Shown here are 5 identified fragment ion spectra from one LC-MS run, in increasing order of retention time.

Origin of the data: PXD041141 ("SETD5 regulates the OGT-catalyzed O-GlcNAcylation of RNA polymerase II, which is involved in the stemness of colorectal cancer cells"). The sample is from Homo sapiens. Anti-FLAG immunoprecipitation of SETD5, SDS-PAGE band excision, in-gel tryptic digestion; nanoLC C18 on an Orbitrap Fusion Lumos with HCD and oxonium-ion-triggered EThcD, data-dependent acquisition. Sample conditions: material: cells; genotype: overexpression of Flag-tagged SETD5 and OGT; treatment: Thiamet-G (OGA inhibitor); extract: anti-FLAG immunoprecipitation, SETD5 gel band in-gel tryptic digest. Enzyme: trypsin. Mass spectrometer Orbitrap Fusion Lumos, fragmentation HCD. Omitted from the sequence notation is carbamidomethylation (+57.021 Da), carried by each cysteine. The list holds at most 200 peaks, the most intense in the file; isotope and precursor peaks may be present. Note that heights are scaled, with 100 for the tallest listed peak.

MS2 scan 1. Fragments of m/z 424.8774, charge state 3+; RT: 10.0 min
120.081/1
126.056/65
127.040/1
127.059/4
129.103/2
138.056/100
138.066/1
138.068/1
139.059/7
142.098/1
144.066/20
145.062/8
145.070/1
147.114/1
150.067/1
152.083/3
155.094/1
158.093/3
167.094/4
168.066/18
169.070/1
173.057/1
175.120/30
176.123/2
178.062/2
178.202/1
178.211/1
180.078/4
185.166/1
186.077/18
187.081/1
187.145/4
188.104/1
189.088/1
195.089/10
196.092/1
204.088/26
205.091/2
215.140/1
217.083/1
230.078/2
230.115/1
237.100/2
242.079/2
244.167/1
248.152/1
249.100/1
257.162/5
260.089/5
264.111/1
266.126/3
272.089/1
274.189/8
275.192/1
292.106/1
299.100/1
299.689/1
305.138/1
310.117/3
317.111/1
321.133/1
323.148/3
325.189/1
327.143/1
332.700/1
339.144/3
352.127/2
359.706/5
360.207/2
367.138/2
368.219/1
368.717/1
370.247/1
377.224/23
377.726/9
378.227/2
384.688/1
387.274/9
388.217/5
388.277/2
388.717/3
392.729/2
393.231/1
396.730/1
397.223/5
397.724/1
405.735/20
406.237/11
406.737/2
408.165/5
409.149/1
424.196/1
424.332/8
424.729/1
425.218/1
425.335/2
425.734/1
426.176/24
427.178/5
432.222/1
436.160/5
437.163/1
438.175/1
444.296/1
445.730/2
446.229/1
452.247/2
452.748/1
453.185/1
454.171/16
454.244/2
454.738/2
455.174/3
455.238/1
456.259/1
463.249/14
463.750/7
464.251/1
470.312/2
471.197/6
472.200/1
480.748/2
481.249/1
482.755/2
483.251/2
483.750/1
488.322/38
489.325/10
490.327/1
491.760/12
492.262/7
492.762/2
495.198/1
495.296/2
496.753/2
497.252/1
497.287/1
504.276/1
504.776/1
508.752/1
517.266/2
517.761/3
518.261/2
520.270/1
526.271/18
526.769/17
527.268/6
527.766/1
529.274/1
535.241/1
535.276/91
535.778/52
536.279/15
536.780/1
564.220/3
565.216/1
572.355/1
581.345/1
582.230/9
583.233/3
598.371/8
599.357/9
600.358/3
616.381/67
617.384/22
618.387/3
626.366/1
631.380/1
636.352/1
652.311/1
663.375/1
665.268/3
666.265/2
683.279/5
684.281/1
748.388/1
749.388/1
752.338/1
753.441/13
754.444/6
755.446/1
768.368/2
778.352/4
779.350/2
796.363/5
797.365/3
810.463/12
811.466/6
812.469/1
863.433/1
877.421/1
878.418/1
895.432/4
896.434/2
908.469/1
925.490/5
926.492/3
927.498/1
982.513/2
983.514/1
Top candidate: SGDGHQTLVR + O-linked sugar of composition HexNAc1 (+203.079 Da) (site open) (90%)
Measured neutral mass: 1271.610 Da
Labelled peaks:
138.056,ox HexNAc fragment
139.059,ox HexNAc fragment iso1
144.066,ox HexNAc fragment
145.062,b2
145.070,ox HexNAc fragment iso1
158.093,y1-NH3
167.094,int(GH-CO)
168.066,ox HexNAc-2H2O
169.070,ox HexNAc-2H2O iso1
173.057,int(GD)
175.120,y1
176.123,y1 iso1
186.077,ox HexNAc-H2O
187.081,ox HexNAc-H2O iso1
187.145,int(TL-CO)
195.089,int(GH)
196.092,int(GH) iso1
204.088,ox HexNAc
205.091,ox HexNAc iso1
215.140,int(TL)
230.078,int(GDG)
230.115,int(QT)
242.079,b3-H2O
257.162,y2-NH3
260.089,b3
266.126,int(HQ)
274.189,y2
275.192,y2 iso1
310.117,int(DGH)
317.111,b4
323.148,int(GHQ)
367.138,int(GDGH)
368.219,y6-H2O^2+
368.717,y6-H2O^2+ iso1
370.247,y3-NH3
377.224,y6^2+
377.726,y6^2+ iso1
378.227,y6^2+ iso2
387.274,y3
388.277,y3 iso1
396.730,y7-H2O^2+
397.223,y7-NH3^2+
397.724,y7-NH3^2+ iso1
405.735,y7^2+
406.237,y7^2+ iso1
406.737,y7^2+ iso2
424.196,int(GHQT)
426.176,a5
427.178,a5 iso1
436.160,b5-H2O
437.163,b5-H2O iso1
438.175,int(DGHQ)
454.171,b5
454.244,y8-H2O^2+
454.738,y8-NH3^2+
455.174,b5 iso1
455.238,y8-NH3^2+ iso1
463.249,y8^2+
463.750,y8^2+ iso1
464.251,y8^2+ iso2
470.312,y4-H2O
482.755,y9-H2O^2+
488.322,y4
489.325,y4 iso1
490.327,y4 iso2
491.760,y9^2+
492.262,y9^2+ iso1
492.762,y9^2+ iso2
535.276,Y0^2+
535.778,Y0^2+ iso1
536.279,Y0^2+ iso2
536.780,Y0^2+ iso3
564.220,b6-H2O
582.230,b6
583.233,b6 iso1
598.371,y5-H2O
599.357,y5-NH3
600.358,y5-NH3 iso1
616.381,y5
617.384,y5 iso1
618.387,y5 iso2
665.268,b7-H2O
683.279,b7
684.281,b7 iso1
753.441,y6
754.444,y6 iso1
755.446,y6 iso2
768.368,a8
778.352,b8-H2O
779.350,b8-H2O iso1
796.363,b8
797.365,b8 iso1
810.463,y7
811.466,y7 iso1
812.469,y7 iso2
877.421,b9-H2O
878.418,b9-H2O iso1
895.432,b9
896.434,b9 iso1
925.490,y8
926.492,y8 iso1
927.498,y8 iso2
982.513,y9
983.514,y9 iso1

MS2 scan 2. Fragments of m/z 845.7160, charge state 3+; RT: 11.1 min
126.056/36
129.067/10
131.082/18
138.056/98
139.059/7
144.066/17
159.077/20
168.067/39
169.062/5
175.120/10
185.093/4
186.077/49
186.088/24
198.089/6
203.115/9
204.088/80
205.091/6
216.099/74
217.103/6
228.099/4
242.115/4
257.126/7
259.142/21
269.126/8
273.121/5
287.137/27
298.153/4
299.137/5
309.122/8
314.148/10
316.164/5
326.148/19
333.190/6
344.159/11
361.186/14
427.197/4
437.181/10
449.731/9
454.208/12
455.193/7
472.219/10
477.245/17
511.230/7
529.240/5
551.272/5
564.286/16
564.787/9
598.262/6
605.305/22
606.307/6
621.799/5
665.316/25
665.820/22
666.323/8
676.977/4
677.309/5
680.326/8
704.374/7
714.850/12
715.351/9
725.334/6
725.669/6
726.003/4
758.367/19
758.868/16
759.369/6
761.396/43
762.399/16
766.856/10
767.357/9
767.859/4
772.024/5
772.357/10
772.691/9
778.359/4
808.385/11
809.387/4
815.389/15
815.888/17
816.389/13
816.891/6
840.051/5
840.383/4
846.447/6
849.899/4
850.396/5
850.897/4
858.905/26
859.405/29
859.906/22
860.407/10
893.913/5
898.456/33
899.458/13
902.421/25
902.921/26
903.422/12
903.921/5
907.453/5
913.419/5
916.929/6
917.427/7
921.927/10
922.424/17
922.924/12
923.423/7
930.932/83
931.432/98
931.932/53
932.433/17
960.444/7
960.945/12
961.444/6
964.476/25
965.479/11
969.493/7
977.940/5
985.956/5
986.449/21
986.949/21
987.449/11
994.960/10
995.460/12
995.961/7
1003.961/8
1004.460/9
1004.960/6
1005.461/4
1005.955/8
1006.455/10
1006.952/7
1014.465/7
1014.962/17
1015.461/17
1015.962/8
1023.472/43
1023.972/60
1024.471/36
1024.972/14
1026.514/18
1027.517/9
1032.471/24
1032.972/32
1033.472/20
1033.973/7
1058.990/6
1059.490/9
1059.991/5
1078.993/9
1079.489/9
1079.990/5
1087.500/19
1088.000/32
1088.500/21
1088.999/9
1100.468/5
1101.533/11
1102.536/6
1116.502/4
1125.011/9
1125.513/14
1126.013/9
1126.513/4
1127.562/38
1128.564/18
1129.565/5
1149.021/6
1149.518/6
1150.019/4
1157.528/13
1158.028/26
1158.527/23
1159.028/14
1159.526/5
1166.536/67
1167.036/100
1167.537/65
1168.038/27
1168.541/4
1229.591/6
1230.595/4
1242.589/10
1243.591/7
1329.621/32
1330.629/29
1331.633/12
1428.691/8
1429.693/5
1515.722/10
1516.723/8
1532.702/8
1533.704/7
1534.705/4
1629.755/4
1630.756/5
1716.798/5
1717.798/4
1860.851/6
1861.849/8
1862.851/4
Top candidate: SAGAGQGSSNSVSDTGAHGVQGSSAR, carrying O-linked sugar of composition HexNAc1 (+203.079 Da) at an undetermined site (90%)
Measured neutral mass: 2534.126 Da
Labelled peaks:
129.067,int(AG)
131.082,a2
138.056,ox HexNAc fragment
139.059,ox HexNAc fragment iso1
144.066,ox HexNAc fragment
159.077,b2
168.067,ox HexNAc-2H2O
175.120,y1
186.077,ox HexNAc-H2O
186.088,int(GQ)
198.089,b3-H2O
204.088,ox HexNAc
205.091,ox HexNAc iso1
216.099,b3
217.103,b3 iso1
257.126,int(AGQ)
259.142,a4
269.126,b4-H2O
273.121,int(QGS)
287.137,b4
314.148,int(GAGQ)
316.164,y3-NH3
326.148,b5-H2O
333.190,y3
344.159,b5
449.731,y9^2+
454.208,b6-H2O
455.193,b6-NH3
472.219,b6
477.245,y5
511.230,b7-H2O
564.286,y12^2+
564.787,y12^2+ iso1
598.262,b8-H2O
605.305,y6
606.307,y6 iso1
665.316,y14^2+
665.820,y14^2+ iso1
666.323,y14^2+ iso2
704.374,y7
714.850,y15^2+
715.351,y15^2+ iso1
725.334,y24^3+
725.669,y24^3+ iso1
726.003,y24^3+ iso2
758.367,y16^2+
758.868,y16^2+ iso1
759.369,y16^2+ iso2
761.396,y8
762.399,y8 iso1
815.389,y17^2+
815.888,y17^2+ iso1
816.389,y17^2+ iso2
816.891,y17^2+ iso3
850.396,y18-NH3^2+
850.897,y18-NH3^2+ iso1
858.905,y18^2+
859.405,y18^2+ iso1
859.906,y18^2+ iso2
860.407,y18^2+ iso3
893.913,y19-NH3^2+
898.456,y9
899.458,y9 iso1
902.421,y19^2+
902.921,y19^2+ iso1
903.422,y19^2+ iso2
903.921,y19^2+ iso3
921.927,y20-H2O^2+
922.424,y20-NH3^2+
922.924,y20-NH3^2+ iso1
923.423,y20-NH3^2+ iso2
930.932,y20^2+
931.432,y20^2+ iso1
931.932,y20^2+ iso2
932.433,y20^2+ iso3
969.493,y10
985.956,y21-H2O^2+
986.449,y21-NH3^2+
986.949,y21-NH3^2+ iso1
987.449,y21-NH3^2+ iso2
994.960,y21^2+
995.460,y21^2+ iso1
995.961,y21^2+ iso2
1014.465,y22-H2O^2+
1014.962,y22-NH3^2+
1015.461,y22-NH3^2+ iso1
1015.962,y22-NH3^2+ iso2
1023.472,y22^2+
1023.972,y22^2+ iso1
1024.471,y22^2+ iso2
1024.972,y22^2+ iso3
1026.514,y11
1027.517,y11 iso1
1058.990,y23^2+
1059.490,y23^2+ iso1
1059.991,y23^2+ iso2
1078.993,y24-NH3^2+
1079.489,y24-NH3^2+ iso1
1079.990,y24-NH3^2+ iso2
1087.500,y24^2+
1088.000,y24^2+ iso1
1088.500,y24^2+ iso2
1088.999,y24^2+ iso3
1127.562,y12
1128.564,y12 iso1
1129.565,y12 iso2
1166.536,Y0^2+
1167.036,Y0^2+ iso1
1167.537,Y0^2+ iso2
1168.038,Y0^2+ iso3
1242.589,y13
1243.591,y13 iso1
1329.621,y14
1330.629,y14 iso1
1331.633,y14 iso2
1428.691,y15
1429.693,y15 iso1
1515.722,y16
1516.723,y16 iso1
1716.798,y18
1717.798,y18 iso1
1860.851,y20
1861.849,y20 iso1
1862.851,y20 iso2

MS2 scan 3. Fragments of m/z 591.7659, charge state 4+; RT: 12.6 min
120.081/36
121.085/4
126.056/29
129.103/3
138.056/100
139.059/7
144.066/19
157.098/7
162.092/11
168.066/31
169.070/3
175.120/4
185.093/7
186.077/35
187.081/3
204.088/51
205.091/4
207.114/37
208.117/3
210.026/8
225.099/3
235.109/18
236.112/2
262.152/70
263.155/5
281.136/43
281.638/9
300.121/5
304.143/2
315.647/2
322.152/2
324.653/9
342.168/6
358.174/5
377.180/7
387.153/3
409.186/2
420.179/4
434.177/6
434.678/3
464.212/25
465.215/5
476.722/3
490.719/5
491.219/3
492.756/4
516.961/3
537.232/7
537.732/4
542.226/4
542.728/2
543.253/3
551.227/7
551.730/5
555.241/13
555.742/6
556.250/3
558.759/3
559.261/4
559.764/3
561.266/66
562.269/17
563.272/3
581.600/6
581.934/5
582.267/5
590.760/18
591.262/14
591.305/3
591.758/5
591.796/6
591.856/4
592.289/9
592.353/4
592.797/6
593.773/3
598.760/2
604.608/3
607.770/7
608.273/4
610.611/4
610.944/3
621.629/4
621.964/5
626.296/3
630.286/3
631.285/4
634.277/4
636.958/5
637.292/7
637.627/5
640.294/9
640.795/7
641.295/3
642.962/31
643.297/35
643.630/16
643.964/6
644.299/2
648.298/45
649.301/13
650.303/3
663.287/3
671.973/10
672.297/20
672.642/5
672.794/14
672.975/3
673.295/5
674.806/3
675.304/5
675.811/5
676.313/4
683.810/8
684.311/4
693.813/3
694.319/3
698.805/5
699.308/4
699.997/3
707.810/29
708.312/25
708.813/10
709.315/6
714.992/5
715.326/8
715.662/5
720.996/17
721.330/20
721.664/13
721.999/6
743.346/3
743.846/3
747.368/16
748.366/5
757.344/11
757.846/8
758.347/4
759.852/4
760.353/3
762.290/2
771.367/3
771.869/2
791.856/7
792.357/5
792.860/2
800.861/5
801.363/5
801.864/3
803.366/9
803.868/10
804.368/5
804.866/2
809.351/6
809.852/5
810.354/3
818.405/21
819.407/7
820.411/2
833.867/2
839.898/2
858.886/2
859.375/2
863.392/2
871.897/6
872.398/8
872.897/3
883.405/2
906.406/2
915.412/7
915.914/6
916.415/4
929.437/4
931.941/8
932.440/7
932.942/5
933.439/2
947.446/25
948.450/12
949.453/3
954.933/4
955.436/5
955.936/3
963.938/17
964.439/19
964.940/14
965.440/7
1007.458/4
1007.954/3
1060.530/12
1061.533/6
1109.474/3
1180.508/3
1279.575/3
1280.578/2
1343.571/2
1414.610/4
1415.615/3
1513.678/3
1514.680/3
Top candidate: FSPSHSSM(+15.99)SHLEAVSPSDSR with O-linked sugar of composition HexNAc1 (+203.079 Da); the site is not settled (90%)
Measured neutral mass: 2363.034 Da
Labelled peaks:
120.081,F immonium
121.085,F immonium iso1
138.056,ox HexNAc fragment
139.059,ox HexNAc fragment iso1
144.066,ox HexNAc fragment
157.098,int(SP-CO)
168.066,ox HexNAc-2H2O
169.070,ox HexNAc-2H2O iso1
175.120,y1
185.093,int(SP)
186.077,ox HexNAc-H2O
187.081,ox HexNAc-H2O iso1
204.088,ox HexNAc
205.091,ox HexNAc iso1
207.114,a2
208.117,a2 iso1
225.099,int(SH)
235.109,b2
236.112,b2 iso1
262.152,y2
263.155,y2 iso1
281.136,y5^2+
281.638,y5^2+ iso1
300.121,int(PSD)
304.143,int(PSH-H2O)
315.647,y6-H2O^2+
322.152,int(PSH)
324.653,y6^2+
377.180,y3
387.153,int(SPSD)
409.186,int(SPSH)
464.212,y4
465.215,y4 iso1
542.226,b10-H2O^2+
542.728,b10-H2O^2+ iso1
543.253,y5-H2O
551.227,b10^2+
551.730,b10^2+ iso1
561.266,y5
562.269,y5 iso1
563.272,y5 iso2
581.600,y16^3+
581.934,y16^3+ iso1
582.267,y16^3+ iso2
598.760,b11-H2O^2+
607.770,b11^2+
608.273,b11^2+ iso1
610.611,y17^3+
610.944,y17^3+ iso1
630.286,y6-H2O
642.962,y18^3+
643.297,y18^3+ iso1
643.630,y18^3+ iso2
643.964,y18^3+ iso3
648.298,y6
649.301,y6 iso1
650.303,y6 iso2
663.287,b12-H2O^2+
671.973,y19^3+
672.297,b12^2+
672.794,b12^2+ iso1
673.295,b12^2+ iso2
698.805,b13-H2O^2+
699.308,b13-H2O^2+ iso1
707.810,b13^2+
708.312,b13^2+ iso1
708.813,b13^2+ iso2
709.315,b13^2+ iso3
720.996,Y0^3+
721.330,Y0^3+ iso1
721.664,Y0^3+ iso2
721.999,Y0^3+ iso3
747.368,y7
748.366,y7 iso1
757.344,b14^2+
757.846,b14^2+ iso1
758.347,b14^2+ iso2
759.852,y14^2+
760.353,y14^2+ iso1
771.367,y15-CH4SO^2+
771.869,y15-CH4SO^2+ iso1
791.856,b15-H2O^2+
792.357,b15-H2O^2+ iso1
792.860,b15-H2O^2+ iso2
800.861,b15^2+
801.363,b15^2+ iso1
801.864,b15^2+ iso2
803.366,y15^2+
803.868,y15^2+ iso1
804.368,y15^2+ iso2
804.866,y15^2+ iso3
818.405,y8
819.407,y8 iso1
820.411,y8 iso2
839.898,y16-CH4SO^2+
871.897,y16^2+
872.398,y16^2+ iso1
872.897,y16^2+ iso2
915.412,y17^2+
915.914,y17^2+ iso1
916.415,y17^2+ iso2
929.437,y9-H2O
931.941,y18-CH4SO^2+
932.440,y18-CH4SO^2+ iso1
932.942,y18-CH4SO^2+ iso2
933.439,y18-CH4SO^2+ iso3
947.446,y9
948.450,y9 iso1
949.453,y9 iso2
954.933,y18-H2O^2+
955.436,y18-H2O^2+ iso1
955.936,y18-H2O^2+ iso2
963.938,y18^2+
964.439,y18^2+ iso1
964.940,y18^2+ iso2
965.440,y18^2+ iso3
1007.458,y19^2+
1007.954,y19^2+ iso1
1060.530,y10
1061.533,y10 iso1
1279.575,b12-CH4SO
1280.578,b12-CH4SO iso1
1414.610,b13
1415.615,b13 iso1
1513.678,b14
1514.680,b14 iso1

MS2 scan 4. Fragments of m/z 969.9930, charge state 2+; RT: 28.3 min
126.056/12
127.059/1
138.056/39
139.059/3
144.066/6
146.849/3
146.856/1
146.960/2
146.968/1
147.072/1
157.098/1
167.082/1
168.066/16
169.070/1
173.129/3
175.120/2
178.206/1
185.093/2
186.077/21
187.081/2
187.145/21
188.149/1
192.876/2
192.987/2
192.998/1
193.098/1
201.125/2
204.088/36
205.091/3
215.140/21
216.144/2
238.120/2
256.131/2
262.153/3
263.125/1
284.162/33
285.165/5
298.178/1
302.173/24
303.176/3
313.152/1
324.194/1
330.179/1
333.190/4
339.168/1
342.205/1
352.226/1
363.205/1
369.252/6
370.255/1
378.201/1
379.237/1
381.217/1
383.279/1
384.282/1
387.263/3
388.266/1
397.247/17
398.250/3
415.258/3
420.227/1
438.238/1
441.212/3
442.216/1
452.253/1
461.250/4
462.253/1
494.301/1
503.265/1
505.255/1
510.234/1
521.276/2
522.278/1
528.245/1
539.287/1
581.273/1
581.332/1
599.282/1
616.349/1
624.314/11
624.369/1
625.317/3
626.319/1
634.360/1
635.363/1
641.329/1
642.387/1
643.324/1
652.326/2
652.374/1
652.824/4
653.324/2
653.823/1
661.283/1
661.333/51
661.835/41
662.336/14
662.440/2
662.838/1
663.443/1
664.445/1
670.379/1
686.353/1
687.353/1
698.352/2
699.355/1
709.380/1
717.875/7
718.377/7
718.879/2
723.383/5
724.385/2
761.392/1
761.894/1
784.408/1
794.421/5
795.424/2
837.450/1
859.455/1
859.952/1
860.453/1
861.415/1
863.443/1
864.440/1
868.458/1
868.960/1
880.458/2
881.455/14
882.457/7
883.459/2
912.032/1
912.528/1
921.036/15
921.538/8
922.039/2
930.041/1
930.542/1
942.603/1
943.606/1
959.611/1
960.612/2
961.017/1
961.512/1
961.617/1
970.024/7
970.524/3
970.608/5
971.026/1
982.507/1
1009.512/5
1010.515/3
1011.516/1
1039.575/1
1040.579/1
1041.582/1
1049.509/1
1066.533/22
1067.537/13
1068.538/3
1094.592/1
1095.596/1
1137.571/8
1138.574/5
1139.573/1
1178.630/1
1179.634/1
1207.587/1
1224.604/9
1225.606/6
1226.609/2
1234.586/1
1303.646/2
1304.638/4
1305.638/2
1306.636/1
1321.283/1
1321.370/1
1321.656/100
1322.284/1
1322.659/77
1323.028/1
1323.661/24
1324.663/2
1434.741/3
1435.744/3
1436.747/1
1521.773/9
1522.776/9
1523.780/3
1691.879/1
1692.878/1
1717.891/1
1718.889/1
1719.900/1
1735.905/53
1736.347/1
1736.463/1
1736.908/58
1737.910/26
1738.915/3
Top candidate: TISLPSAGQSAVYQASR plus O-linked sugar of composition HexNAc1 (+203.079 Da), site not determined (90%)
Measured neutral mass: 1937.971 Da
Labelled peaks:
138.056,ox HexNAc fragment
139.059,ox HexNAc fragment iso1
144.066,ox HexNAc fragment
157.098,int(PS-CO)
167.082,int(PS-H2O)
168.066,ox HexNAc-2H2O
169.070,ox HexNAc-2H2O iso1
173.129,int(IS-CO)
175.120,y1
185.093,int(PS)
186.077,ox HexNAc-H2O
187.081,ox HexNAc-H2O iso1
187.145,a2
188.149,a2 iso1
201.125,int(IS)
204.088,ox HexNAc
205.091,ox HexNAc iso1
215.140,b2
216.144,b2 iso1
238.120,int(PSA-H2O)
256.131,int(PSA)
262.153,y2
284.162,b3-H2O
285.165,b3-H2O iso1
298.178,int(SLP)
302.173,b3
303.176,b3 iso1
313.152,int(PSAG)
333.190,y3
387.263,a4
388.266,a4 iso1
397.247,b4-H2O
398.250,b4-H2O iso1
415.258,b4
441.212,int(PSAGQ)
442.216,int(PSAGQ) iso1
461.250,y4
462.253,y4 iso1
528.245,int(PSAGQS)
624.314,y5
625.317,y5 iso1
626.319,y5 iso2
652.326,y13-H2O^2+
652.374,b7-H2O
652.824,y13-NH3^2+
653.324,y13-NH3^2+ iso1
653.823,y13-NH3^2+ iso2
661.333,y13^2+
661.835,y13^2+ iso1
662.336,y13^2+ iso2
662.838,y13^2+ iso3
717.875,y14^2+
718.377,y14^2+ iso1
718.879,y14^2+ iso2
723.383,y6
724.385,y6 iso1
794.421,y7
795.424,y7 iso1
881.455,y8
882.457,y8 iso1
883.459,y8 iso2
1009.512,y9
1010.515,y9 iso1
1011.516,y9 iso2
1066.533,y10
1067.537,y10 iso1
1068.538,y10 iso2
1137.571,y11
1138.574,y11 iso1
1139.573,y11 iso2
1224.604,y12
1225.606,y12 iso1
1226.609,y12 iso2
1303.646,y13-H2O
1304.638,y13-NH3
1305.638,y13-NH3 iso1
1306.636,y13-NH3 iso2
1321.656,y13
1322.659,y13 iso1
1323.661,y13 iso2
1324.663,y13 iso3
1434.741,y14
1435.744,y14 iso1
1436.747,y14 iso2
1521.773,y15
1522.776,y15 iso1
1523.780,y15 iso2
1735.905,Y0
1736.908,Y0 iso1
1737.910,Y0 iso2
1738.915,Y0 iso3

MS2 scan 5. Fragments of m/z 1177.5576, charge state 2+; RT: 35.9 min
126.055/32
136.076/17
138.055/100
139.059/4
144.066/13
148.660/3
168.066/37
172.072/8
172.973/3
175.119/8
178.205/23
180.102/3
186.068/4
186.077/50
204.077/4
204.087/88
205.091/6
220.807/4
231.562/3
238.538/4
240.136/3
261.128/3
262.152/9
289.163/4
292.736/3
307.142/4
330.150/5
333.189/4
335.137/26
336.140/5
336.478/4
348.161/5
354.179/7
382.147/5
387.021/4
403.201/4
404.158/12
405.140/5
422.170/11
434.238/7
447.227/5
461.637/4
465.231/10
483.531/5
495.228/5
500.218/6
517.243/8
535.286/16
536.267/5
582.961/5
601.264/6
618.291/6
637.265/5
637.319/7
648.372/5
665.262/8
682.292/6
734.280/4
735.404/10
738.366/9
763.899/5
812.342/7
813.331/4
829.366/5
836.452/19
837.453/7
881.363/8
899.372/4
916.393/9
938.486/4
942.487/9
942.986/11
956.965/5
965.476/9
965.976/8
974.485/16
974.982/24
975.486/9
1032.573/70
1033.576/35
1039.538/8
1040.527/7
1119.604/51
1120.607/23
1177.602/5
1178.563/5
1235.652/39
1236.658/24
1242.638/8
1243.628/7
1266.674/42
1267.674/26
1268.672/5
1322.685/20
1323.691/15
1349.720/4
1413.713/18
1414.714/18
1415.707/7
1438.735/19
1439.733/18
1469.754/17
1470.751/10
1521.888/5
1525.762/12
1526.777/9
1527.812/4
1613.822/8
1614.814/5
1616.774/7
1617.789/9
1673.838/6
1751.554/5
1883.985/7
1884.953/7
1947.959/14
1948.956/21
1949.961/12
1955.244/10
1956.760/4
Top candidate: NGYSLM(+15.99)FSPVTSLTTASR with O-linked sugar of composition HexNAc2 (+406.159 Da) (unlocalised) (90%)
Measured neutral mass: 2353.101 Da
Labelled peaks:
136.076,Y immonium
138.055,ox HexNAc fragment
139.059,ox HexNAc fragment iso1
144.066,ox HexNAc fragment
168.066,ox HexNAc-2H2O
172.072,b2
175.119,y1
186.077,ox HexNAc-H2O
204.087,ox HexNAc
205.091,ox HexNAc iso1
261.128,int(LM(+15.99))
262.152,y2
307.142,a3
330.150,int(SLM(+15.99)-H2O)
333.189,y3
335.137,b3
336.140,b3 iso1
348.161,int(SLM(+15.99))
382.147,int(M(+15.99)FS)
404.158,b4-H2O
405.140,b4-NH3
422.170,b4
434.238,y4
495.228,int(SLM(+15.99)F)
517.243,b5-H2O
535.286,y5
618.291,b6-CH4SO
648.372,y6
665.262,b6-NH3
682.292,b6
735.404,y7
763.899,y14^2+
829.366,b7
836.452,y8
837.453,y8 iso1
899.372,b8-NH3
916.393,b8
974.485,Y0^2+
974.982,Y0^2+ iso1
975.486,Y0^2+ iso2
1032.573,y10
1033.576,y10 iso1
1119.604,y11
1120.607,y11 iso1
1266.674,y12
1267.674,y12 iso1
1268.672,y12 iso2
1349.720,y13-CH4SO
1413.713,y13
1414.714,y13 iso1
1415.707,y13 iso2
1613.822,y15
1614.814,y15 iso1
1947.959,Y0
1948.956,Y0 iso1
1949.961,Y0 iso2